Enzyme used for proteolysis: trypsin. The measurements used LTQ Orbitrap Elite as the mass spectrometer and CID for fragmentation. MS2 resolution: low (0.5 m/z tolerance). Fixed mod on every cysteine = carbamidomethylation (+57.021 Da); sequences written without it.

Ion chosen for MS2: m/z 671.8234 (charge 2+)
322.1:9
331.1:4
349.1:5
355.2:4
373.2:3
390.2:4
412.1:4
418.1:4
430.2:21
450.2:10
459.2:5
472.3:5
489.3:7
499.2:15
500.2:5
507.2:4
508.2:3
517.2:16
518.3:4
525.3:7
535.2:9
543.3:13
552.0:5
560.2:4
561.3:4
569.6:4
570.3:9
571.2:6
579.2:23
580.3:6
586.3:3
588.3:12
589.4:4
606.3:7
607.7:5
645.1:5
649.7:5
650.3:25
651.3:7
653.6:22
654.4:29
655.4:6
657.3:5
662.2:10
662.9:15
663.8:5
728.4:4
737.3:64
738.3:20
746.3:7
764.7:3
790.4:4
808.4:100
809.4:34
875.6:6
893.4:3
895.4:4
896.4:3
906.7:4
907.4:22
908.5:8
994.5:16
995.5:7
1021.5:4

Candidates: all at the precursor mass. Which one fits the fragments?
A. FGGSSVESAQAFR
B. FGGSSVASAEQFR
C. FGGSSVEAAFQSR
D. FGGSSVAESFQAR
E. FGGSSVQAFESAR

Final answer: B, FGGSSVASAEQFR. Matching the b and y ions to the spectrum gives 8 for A, 15 for B, 7 for C, 8 for D and 7 for E.

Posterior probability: 0.99
Peak identities: 322.1 is y2, 331.1 is b4-H2O, 349.1 is b4, 418.1 is b5-H2O, 450.2 is y3, 507.2 is a6, 517.2 is b6-H2O, 518.3 is b6-H2O isotope, 535.2 is b6, 570.3 is y11++, 579.2 is y4, 580.3 is y4 isotope, 588.3 is b7-H2O, 589.4 is b7-H2O isotope, 606.3 is b7, 650.3 is y5, 651.3 is y5 isotope, 662.9 is precursor-H2O++, 737.3 is y6, 738.3 is y6 isotope, 746.3 is b9-H2O, 790.4 is y7-H2O, 808.4 is y7, 809.4 is y7 isotope, 893.4 is b10, 907.4 is y8, 908.5 is y8 isotope, 994.5 is y9, 995.5 is y9 isotope, 1021.5 is b11